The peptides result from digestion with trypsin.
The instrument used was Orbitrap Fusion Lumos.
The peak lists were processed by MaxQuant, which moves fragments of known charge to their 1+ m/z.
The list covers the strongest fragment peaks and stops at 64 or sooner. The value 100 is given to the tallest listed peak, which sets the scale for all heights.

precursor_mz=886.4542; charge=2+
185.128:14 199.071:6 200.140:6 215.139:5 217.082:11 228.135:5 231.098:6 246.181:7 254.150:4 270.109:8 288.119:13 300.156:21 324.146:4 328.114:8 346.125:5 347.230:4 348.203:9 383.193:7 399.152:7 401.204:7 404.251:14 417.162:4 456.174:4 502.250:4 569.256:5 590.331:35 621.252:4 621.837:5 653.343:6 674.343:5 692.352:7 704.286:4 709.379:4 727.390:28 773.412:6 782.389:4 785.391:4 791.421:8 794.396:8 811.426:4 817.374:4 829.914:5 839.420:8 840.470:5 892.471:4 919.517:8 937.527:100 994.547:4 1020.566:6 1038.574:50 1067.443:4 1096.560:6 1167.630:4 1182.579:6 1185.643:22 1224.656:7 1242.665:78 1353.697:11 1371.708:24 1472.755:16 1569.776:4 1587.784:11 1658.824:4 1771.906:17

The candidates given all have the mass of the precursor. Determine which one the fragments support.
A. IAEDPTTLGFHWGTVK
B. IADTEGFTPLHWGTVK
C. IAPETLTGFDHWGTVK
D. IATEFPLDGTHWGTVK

Answer: B
Matched b and y ions per candidate: 11 for A, 21 for B, 11 for C and 11 for D.

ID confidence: 99%
Interpreted peaks: b2 (185.128), int. DT-H2O (199.071), int. DT (217.082), int. TE (231.098), y2 (246.181), int. ADT-H2O (270.109), int. ADT (288.119), b3 (300.156), int. HW (324.146), int. DTE-H2O (328.114), int. DTE (346.125), y3 (347.230), int. PLH (348.203), b4-H2O (383.193), b4 (401.204), y4 (404.251), int. ADTE (417.162), b6-H2O (569.256), y5 (590.331), y11^2 (621.837), int. PLHWGT (692.352), y6-H2O (709.379), y6 (727.390), y14-H2O^2 (785.391), y14^2 (794.396), b8-H2O (817.374), y15^2 (829.914), y7 (840.470), y8-H2O (919.517), y8 (937.527), y9-H2O (1020.566), y9 (1038.574), y10-H2O (1167.630), b11 (1182.579), y10 (1185.643), y11-H2O (1224.656), y11 (1242.665), y12-H2O (1353.697), y12 (1371.708), y13 (1472.755), y14-H2O (1569.776), y14 (1587.784), y15 (1658.824), prec (1771.906)